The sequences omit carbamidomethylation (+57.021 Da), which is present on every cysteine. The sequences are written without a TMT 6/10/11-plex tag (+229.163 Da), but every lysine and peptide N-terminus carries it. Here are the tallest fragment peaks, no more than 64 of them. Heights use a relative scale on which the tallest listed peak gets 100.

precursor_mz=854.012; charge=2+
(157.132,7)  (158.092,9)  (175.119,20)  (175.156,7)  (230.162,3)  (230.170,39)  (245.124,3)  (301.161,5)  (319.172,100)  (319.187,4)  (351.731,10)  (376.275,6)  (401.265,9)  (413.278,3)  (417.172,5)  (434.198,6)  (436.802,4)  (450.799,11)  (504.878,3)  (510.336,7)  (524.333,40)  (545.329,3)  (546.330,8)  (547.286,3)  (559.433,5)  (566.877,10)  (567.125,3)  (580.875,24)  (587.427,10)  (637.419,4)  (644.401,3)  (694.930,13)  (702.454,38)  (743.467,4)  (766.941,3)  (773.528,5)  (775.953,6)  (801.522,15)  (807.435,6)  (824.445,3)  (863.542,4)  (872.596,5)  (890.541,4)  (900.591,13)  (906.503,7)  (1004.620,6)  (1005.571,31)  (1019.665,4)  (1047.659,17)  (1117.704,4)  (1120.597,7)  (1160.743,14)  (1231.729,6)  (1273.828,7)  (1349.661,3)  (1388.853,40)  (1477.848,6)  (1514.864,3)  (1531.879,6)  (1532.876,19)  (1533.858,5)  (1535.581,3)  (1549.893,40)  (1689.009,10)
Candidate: KDVVFLIDGSR, probability 99%
Chemical formula: C72[13C]8H133N17[15N]2O21; Protein: Collagen alpha-3(VI) chain (Col6a3, E9PWQ3); Protein's organism: Mus musculus; Observed mass: 1706.009 Da
Peak annotations: y1 +R (175.12), y3 +GS (319.17), y4 +D (434.20), y5 +I (547.29), y7 +FL (807.44), y8 +V (906.50), y9 +V (1005.57), y10 +D (1120.60), b1 +K (587.43), b2 +D (702.45), b3 +V (801.52), b4 +V (900.59), b5 +F (1047.66), b5^2 (524.33), b6 +L (1160.74), b6^2 (580.88), b7 +I (1273.83), b7^2 (637.42), b8 +D (1388.85), b8^2 (694.93), y1-17 (158.09), y2-17 (245.12), y3-18 (301.16), y4-17 (417.17), a1 (559.43), a3 (773.53), a4 (872.60), a5 (1019.67), intact tag (230.17)

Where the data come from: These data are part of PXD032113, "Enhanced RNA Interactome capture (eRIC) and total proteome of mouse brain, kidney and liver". Source organism: Mus musculus. Conditions of this sample: strain: C57BL/6J; genotype: wild type. Protease for the digest: trypsin. Which instrument? Orbitrap Fusion Lumos.